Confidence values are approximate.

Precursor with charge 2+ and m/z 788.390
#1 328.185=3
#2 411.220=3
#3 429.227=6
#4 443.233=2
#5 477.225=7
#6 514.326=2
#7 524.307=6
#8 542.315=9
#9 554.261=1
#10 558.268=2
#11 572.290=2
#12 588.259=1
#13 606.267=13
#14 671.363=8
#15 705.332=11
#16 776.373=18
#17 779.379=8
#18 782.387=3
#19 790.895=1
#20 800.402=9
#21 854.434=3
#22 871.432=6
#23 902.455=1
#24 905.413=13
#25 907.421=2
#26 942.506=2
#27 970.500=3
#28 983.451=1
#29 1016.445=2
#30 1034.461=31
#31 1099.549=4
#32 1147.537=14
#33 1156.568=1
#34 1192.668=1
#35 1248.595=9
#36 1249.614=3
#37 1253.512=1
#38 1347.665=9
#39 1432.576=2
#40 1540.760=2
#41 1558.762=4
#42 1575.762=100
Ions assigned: y5+ = 477.225, y6+ +E = 606.267, y7+ +V = 705.332, y8+ +A = 776.373, y9+ +E = 905.413, y10+ +E = 1034.461, y11+ +L = 1147.537, y12+ +T = 1248.595, y13+ +V = 1347.665, b3+ +IDV = 328.185, b4+ +T = 429.227, b5+ +L = 542.315, b6+ +E = 671.363, b7+ +E = 800.402, b8+ +A = 871.432, b9+ +V = 970.500, b10+ +E = 1099.549, b11+ +G = 1156.568, y6-H2O+ = 588.259, y10-H2O+ = 1016.445, b4-H2O+ = 411.220, b5-H2O+ = 524.307, b7-H2O+ = 782.387, a9+ = 942.506, precursor-H2O++ = 779.379, precursor+ = 1575.762
Proposed peptide: IDVTLEEAVEGSGEK, probability 0.99
Modified residues: none | Calculated mass: 1574.7675 Da | Share of listed intensity explained: 91% | Backbone bonds with an ion: 10 of 14 | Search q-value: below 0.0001 | Measured neutral mass: 1574.765 Da

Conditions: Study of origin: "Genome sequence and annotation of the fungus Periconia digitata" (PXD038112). Origin (species): Periconia digitata. Conditions of this sample: strain: Y3 (CNCM I-4278); material: mycelium. Proteolytic enzyme: trypsin. Data acquired on timsTOF Pro.